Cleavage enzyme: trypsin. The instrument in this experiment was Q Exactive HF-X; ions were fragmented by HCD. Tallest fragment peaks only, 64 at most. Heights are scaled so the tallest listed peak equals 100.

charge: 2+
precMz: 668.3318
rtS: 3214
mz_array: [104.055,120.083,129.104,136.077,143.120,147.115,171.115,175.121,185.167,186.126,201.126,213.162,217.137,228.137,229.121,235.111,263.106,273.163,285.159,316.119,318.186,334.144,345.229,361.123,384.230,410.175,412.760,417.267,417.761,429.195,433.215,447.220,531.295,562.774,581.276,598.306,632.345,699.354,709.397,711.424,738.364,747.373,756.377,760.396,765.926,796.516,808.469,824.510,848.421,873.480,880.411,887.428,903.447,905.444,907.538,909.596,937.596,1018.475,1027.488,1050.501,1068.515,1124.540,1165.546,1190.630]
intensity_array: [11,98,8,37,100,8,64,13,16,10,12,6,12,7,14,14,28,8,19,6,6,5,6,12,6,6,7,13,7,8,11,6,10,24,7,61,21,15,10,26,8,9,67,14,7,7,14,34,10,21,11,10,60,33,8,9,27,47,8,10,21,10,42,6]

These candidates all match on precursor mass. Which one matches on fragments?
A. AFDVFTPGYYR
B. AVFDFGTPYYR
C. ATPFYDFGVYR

Which one? B, AVFDFGTPYYR. The matched b and y ions number 5 for A, 10 for B and 2 for C.

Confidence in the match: 99%
Explained peaks:
mz,ion
120.08,immonium F
136.08,immonium Y
143.12,a2
171.12,b2
175.12,y1
235.11,internal FD-CO
263.11,internal FD
318.19,b3
410.18,internal FDF
433.22,b4
581.28,y4-NH3
598.31,y4
699.35,y5
738.36,y6-H2O
756.38,y6
903.45,y7
1018.48,y8
1165.55,y9
Apparently also in the isolation window: SGRPISILLYGTDTGELGR, charge 3, m/z 669.04; its peaks: y3 345.23, y5 531.30, y6 632.35, b7 711.42, y7 747.37, b8 824.51, y8 848.42, y9 905.44, b9 937.60, y10 1068.52